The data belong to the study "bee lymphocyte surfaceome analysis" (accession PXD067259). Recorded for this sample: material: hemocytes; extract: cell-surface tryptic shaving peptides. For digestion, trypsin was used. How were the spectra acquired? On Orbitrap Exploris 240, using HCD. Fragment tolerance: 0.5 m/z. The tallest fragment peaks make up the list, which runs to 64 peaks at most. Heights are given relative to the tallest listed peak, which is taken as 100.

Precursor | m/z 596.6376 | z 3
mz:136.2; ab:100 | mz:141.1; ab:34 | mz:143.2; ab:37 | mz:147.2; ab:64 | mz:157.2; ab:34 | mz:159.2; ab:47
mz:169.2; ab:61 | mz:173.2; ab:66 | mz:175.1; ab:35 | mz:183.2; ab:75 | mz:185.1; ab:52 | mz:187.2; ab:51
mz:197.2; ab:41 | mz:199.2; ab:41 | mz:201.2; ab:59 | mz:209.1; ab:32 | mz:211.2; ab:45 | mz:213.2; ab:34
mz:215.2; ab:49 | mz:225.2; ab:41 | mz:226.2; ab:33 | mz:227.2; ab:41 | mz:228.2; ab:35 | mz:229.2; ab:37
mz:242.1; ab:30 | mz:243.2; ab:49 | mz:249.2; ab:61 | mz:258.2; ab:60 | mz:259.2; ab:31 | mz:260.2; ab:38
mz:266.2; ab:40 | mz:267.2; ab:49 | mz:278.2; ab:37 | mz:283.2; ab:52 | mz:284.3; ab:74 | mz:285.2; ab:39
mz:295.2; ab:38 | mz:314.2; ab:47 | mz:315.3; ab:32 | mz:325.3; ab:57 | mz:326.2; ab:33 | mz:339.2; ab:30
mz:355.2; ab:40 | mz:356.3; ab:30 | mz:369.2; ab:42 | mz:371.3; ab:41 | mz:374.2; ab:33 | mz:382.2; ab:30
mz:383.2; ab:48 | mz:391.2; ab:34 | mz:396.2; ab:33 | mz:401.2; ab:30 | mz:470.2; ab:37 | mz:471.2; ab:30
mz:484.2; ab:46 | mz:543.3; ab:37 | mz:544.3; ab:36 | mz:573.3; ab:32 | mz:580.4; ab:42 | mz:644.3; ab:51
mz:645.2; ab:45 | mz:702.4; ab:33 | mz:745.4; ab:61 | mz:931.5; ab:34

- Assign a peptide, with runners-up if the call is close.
  APLNYLEELTTGMAHK
Est. probability: 0.99

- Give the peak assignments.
  Y immonium 136.2 | y2 284.3 | y1 147.2 | b2 169.2 | y7 745.4 | y6 644.3 | y3 355.2 | y2-H2O 266.2 | y5 543.3 | a2 141.1 | b4 396.2